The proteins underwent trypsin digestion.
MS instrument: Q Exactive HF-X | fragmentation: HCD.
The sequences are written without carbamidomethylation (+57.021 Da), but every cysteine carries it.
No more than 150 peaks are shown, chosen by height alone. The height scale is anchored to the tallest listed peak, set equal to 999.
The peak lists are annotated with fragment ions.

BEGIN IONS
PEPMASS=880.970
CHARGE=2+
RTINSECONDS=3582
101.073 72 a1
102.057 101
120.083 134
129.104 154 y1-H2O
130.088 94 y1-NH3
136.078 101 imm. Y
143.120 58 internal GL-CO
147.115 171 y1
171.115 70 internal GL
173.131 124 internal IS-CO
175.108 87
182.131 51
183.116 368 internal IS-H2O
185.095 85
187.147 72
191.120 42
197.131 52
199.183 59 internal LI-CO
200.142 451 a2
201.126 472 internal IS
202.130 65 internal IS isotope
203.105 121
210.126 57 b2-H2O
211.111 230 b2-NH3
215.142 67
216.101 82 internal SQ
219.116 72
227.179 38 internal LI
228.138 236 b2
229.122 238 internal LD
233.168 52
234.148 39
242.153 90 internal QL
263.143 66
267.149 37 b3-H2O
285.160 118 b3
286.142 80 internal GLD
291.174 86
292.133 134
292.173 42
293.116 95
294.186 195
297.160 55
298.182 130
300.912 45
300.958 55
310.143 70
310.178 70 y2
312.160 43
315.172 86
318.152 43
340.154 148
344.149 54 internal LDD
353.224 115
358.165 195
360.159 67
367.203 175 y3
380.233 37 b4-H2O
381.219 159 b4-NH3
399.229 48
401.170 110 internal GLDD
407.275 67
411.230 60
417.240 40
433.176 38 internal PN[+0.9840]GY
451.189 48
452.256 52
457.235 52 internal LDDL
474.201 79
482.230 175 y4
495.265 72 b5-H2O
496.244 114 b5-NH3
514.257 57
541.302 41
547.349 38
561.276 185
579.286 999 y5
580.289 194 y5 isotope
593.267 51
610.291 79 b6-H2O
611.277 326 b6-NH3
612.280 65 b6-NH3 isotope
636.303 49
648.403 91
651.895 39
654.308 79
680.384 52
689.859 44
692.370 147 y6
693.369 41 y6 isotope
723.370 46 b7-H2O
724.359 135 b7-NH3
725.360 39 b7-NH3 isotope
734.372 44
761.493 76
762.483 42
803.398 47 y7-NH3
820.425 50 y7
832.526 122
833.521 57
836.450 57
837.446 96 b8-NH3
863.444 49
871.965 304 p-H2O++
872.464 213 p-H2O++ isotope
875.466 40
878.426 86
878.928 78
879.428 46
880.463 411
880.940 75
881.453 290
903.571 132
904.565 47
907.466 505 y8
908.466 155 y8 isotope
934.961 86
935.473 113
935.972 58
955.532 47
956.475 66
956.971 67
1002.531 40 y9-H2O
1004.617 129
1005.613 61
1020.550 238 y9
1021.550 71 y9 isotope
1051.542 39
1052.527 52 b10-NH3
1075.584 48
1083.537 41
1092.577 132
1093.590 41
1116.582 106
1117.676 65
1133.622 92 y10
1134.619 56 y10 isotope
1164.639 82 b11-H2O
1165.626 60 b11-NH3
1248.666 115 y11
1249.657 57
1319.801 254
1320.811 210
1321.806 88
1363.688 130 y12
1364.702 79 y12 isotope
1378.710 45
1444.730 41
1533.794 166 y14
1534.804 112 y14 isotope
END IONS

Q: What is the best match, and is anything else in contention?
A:
- QVGLDDLISQLPN[+0.9840]GYK: very strong, 99%

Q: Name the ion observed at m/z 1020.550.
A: The signal at m/z 1020.550 is annotated y9: the last 9 residues (ISQLPNGYK), charge 1+.

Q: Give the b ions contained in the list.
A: b2 and b3.